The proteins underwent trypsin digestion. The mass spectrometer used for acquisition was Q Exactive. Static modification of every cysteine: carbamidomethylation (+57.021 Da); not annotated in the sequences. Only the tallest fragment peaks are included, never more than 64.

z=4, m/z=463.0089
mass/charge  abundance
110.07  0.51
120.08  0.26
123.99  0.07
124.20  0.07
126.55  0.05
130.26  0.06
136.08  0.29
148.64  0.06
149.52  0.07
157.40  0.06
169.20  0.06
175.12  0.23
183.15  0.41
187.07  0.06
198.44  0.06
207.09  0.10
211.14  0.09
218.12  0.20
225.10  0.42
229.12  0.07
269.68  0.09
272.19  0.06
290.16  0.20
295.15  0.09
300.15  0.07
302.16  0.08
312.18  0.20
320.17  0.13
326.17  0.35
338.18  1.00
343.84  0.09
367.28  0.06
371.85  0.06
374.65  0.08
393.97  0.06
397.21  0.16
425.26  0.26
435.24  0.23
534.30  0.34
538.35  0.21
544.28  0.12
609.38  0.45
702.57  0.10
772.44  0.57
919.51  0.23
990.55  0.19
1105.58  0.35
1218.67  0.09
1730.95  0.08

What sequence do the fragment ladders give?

The precursor sits at m/z 463.0089 with charge 4+, so the neutral mass is 1848.006 Da.

y series (read from the C-terminus; start 19.018, water plus a proton):
y1 175.12: +156.10 = R
y2 312.18: +137.06 = H
y3 425.26: +113.08 = L/I
y4 538.35: +113.09 = L/I
y5 609.38: +71.03 = A
y6 772.44: +163.06 = Y
y7 919.51: +147.07 = F
y8 990.55: +71.04 = A
y9 1105.58: +115.03 = D
y10 1218.67: +113.09 = L/I
Gap between the last y ion and the whole peptide (MH+): 630.34 = residues left unassigned

b ions: N-terminus first, starting mass one proton (1.007):
b2 225.10: +224.09 = perhaps H + S (order unknown)
b3 338.18: +113.08 = L/I
b4 435.24: +97.06 = P
b5 534.30: +99.06 = V

The complement of y 1218.67 lies 97.05 from b 534.30: P

From these steps alone: {224.09}LPVPLDAFYALLHR. Read L as L or I.

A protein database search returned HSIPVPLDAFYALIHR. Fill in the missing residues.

The gap of 224.09 is HS, calculated 224.091.
Whole peptide: calculated 1848.005 Da, measured 1848.006.

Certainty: 99%
Assigned peaks: y_1 (175.12) | y_2 (312.18) | y_3 (425.26) | y_4 (538.35) | y_4++ (269.68) | y_5 (609.38) | y_6 (772.44) | y_7 (919.51) | y_8 (990.55) | y_9 (1105.58) | y_10 (1218.67) | b_2 (225.10) | b_3 (338.18) | b_4 (435.24) | b_4++ (218.12) | b_5 (534.30) | y_2-NH3 (295.15) | b_2-H2O (207.09) | b_3-H2O (320.17) | internal IP-CO (183.15) | internal DA (187.07) | internal IP (211.14) | internal LD (229.12) | internal LDA (300.15) | internal PLD (326.17) | internal PLDA (397.21) | internal PLDAF (544.28) | immonium H (110.07) | immonium F (120.08) | immonium Y (136.08)